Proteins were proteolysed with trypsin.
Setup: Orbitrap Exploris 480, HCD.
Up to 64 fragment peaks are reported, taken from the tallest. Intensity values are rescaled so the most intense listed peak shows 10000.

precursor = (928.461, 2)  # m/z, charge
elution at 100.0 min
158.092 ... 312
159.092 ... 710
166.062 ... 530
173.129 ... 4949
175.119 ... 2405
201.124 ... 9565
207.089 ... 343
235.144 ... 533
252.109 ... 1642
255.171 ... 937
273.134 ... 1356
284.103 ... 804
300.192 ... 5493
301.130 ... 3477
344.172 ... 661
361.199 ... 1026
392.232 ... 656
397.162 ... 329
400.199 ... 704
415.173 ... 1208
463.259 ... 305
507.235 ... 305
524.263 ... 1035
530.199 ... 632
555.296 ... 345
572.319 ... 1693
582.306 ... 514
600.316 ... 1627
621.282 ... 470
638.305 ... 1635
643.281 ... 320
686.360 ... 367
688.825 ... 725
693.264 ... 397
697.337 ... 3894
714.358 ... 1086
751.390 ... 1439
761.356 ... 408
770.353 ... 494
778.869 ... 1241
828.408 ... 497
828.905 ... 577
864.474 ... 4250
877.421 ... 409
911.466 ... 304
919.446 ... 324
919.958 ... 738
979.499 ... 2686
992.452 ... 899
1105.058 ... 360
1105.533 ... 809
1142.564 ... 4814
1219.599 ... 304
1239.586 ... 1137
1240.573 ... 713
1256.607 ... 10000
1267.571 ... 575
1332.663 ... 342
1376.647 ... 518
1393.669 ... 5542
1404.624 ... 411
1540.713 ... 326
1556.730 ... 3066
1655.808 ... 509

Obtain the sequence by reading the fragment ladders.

The 2+ precursor at m/z 928.461 corresponds to a neutral mass of 1854.907 Da.

We read the y series from the C-terminus, starting from water plus a proton (19.018):
y1 175.119: +156.101 = R
y2 361.199: +186.080 = W
y3 524.263: +163.064 = Y
y4 638.305: +114.042 = N
y5 751.390: +113.085 = L/I
y6 864.474: +113.084 = L/I
y7 979.499: +115.025 = D
y8 1142.564: +163.065 = Y
y9 1256.607: +114.043 = N
y10 1393.669: +137.062 = H
y11 1556.730: +163.061 = Y
y12 1655.808: +99.078 = V
The last y ion falls 200.11 short of MH+, which corresponds to perhaps L/I + S, or T + V (order unknown)

b ladder as read from the N-terminus, with a proton (1.007) as the base:
b2 201.124: +200.117 = perhaps L/I + S, or T + V (order unknown)
b3 300.192: +99.068 = V
b4 463.259: +163.067 = Y
b5 600.316: +137.057 = H
b6 714.358: +114.042 = N
b7 877.421: +163.063 = Y
b8 992.452: +115.031 = D
b9 1105.533: +113.081 = L/I
b11 1332.663: +227.130 = perhaps A + R, or L/I + N, or Q + V (order unknown)
Step from the final b ion to the whole peptide (MH+ - H2O): 505.24 = a gap that this step does not resolve

That gives {200.117}VYHNYDLLNYWR; these steps do not settle the rest. Leu and Ile weigh the same, so both are written L.

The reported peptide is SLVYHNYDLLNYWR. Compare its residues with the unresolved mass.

Gap 200.117 -> SL (200.116)
Whole peptide: calculated 1854.905 Da, measured 1854.907.

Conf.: confident
Peak assignments: 175.12 [y1], 361.20 [y2], 524.26 [y3], 638.31 [y4], 751.39 [y5], 864.47 [y6], 979.50 [y7], 1142.56 [y8], 1256.61 [y9], 1393.67 [y10], 697.34 [y10^2], 1556.73 [y11], 778.87 [y11^2], 1655.81 [y12], 828.41 [y12^2], 201.12 [b2], 300.19 [b3], 463.26 [b4], 600.32 [b5], 714.36 [b6], 877.42 [b7], 992.45 [b8], 1105.53 [b9], 1332.66 [b11], 158.09 [y1-17], 344.17 [y2-17], 507.24 [y3-17], 621.28 [y4-17], 1239.59 [y9-17], 1376.65 [y10-17], 688.83 [y10-17^2], 770.35 [y11-17^2], 582.31 [b5-18], 173.13 [a2], 572.32 [a5], 686.36 [a6], 252.11 [internal HN], 273.13 [internal YH-28], 301.13 [internal YH], 400.20 [internal VYH], 415.17 [internal YHN], 530.20 [internal HNYD], 159.09 [immonium W], 828.91 [y12^2 isotope]